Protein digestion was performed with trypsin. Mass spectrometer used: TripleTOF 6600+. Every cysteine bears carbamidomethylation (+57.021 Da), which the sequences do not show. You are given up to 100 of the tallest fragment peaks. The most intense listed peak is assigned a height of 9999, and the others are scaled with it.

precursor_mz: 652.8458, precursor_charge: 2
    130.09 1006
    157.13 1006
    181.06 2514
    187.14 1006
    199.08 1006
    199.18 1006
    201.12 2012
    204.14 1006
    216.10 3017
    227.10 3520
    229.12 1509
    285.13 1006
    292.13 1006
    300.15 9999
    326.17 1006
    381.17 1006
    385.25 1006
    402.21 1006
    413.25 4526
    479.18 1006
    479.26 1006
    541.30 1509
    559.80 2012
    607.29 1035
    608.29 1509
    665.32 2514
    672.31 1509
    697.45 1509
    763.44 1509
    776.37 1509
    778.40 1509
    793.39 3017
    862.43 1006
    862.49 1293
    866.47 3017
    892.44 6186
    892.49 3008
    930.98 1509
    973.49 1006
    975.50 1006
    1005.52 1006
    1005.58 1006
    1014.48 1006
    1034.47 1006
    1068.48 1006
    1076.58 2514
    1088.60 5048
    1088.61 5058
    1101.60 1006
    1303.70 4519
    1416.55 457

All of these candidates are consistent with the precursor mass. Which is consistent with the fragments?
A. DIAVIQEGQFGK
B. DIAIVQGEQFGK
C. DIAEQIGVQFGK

It's B: DIAIVQGEQFGK.

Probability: 99%
Assigned peaks: 300.15 -> b3, 892.44 -> y8, 413.25 -> b4, 793.39 -> y7, 665.32 -> y6, 1076.58 -> y10, 201.12 -> a2, 229.12 -> b2, 608.29 -> y5, 776.37 -> y7-17, 130.09 -> y1-17, 204.14 -> y2, 385.25 -> a4, 479.26 -> y4, 1005.52 -> y9